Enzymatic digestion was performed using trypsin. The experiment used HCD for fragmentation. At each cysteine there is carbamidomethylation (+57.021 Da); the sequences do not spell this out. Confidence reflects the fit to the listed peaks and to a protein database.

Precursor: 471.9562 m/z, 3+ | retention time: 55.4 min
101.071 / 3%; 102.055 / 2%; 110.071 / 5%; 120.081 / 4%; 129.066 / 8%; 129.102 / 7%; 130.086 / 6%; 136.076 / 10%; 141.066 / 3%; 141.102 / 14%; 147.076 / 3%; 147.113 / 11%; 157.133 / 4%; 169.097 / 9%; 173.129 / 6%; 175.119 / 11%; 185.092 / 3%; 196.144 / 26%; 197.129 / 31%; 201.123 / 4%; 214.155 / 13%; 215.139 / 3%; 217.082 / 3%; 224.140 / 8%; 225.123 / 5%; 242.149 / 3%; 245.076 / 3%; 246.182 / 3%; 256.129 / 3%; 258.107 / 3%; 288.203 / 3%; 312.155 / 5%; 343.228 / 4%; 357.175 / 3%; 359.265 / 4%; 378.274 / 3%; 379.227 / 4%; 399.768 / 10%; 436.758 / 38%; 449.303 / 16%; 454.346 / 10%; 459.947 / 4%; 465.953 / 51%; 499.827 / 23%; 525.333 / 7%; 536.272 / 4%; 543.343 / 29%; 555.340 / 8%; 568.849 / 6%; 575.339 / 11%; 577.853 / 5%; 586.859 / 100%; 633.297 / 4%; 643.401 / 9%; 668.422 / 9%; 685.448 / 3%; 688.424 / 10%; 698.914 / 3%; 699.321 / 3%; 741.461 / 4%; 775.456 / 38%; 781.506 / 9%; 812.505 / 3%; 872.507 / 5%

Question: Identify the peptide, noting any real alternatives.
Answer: QLSSTVLLQRLR
Confidence in the match: 99%
Also possible: -

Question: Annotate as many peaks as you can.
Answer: 175.119 is y1, 288.203 is y2, 685.448 is y5, 343.228 is y5++, 399.768 is y6++, 449.303 is y7++, 499.827 is y8++, 543.343 is y9++, 586.859 is y10++, 643.401 is y11++, 242.149 is b2, 555.340 is y4-NH3, 668.422 is y5-NH3, 781.506 is y6-NH3, 577.853 is y10-H2O++, 224.140 is b2-H2O, 225.123 is b2-NH3, 312.155 is b3-NH3, 101.071 is a1, 214.155 is a2, 465.953 is precursor-H2O+++, 173.129 is internal LS-CO, 201.123 is internal LS

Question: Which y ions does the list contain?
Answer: y1, y2, y5, y6, y7, y8, y9, y10 and y11.

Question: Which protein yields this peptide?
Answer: E3 SUMO-protein ligase PIAS1 (PIAS1, O75925), residues 287 to 298.

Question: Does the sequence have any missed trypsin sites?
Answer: missed=1; after R10.

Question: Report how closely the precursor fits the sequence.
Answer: The error is +0.3 ppm, given a calculated m/z of 471.9561.